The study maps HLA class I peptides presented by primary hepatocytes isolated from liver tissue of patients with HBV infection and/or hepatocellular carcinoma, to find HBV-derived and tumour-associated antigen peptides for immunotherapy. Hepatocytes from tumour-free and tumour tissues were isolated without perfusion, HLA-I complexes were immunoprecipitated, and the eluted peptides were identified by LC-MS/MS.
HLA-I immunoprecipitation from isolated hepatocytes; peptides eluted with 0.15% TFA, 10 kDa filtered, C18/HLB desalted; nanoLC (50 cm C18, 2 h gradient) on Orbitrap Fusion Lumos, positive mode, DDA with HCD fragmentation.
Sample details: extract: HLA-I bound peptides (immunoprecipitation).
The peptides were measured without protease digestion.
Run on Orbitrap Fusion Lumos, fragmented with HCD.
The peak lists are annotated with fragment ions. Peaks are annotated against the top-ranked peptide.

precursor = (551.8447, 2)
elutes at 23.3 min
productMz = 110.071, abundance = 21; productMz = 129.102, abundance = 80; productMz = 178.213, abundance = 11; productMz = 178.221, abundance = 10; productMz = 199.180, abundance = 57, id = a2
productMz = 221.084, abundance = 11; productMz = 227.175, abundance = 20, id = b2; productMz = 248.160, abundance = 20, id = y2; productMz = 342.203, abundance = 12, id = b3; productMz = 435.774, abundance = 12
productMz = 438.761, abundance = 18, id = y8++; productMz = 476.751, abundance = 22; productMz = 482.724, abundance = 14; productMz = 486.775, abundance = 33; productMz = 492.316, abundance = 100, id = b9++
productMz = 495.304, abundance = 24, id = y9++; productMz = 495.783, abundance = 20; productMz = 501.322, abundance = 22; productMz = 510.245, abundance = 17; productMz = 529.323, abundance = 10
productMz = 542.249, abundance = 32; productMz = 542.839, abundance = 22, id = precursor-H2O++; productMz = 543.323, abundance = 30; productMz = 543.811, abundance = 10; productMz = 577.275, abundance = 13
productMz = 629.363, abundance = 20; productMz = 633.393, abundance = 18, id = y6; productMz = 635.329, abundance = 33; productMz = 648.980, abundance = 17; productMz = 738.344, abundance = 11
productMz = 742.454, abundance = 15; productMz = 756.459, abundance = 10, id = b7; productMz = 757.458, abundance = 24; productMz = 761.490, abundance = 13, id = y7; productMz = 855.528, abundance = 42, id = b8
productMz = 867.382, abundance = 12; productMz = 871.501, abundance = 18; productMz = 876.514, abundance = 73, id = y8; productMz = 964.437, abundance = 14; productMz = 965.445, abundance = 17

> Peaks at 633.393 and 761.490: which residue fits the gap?
The peaks are 128.097 apart, matching lysine (K) with residue mass 128.095.

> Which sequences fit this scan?
1) IIDKSKAVKT, 99%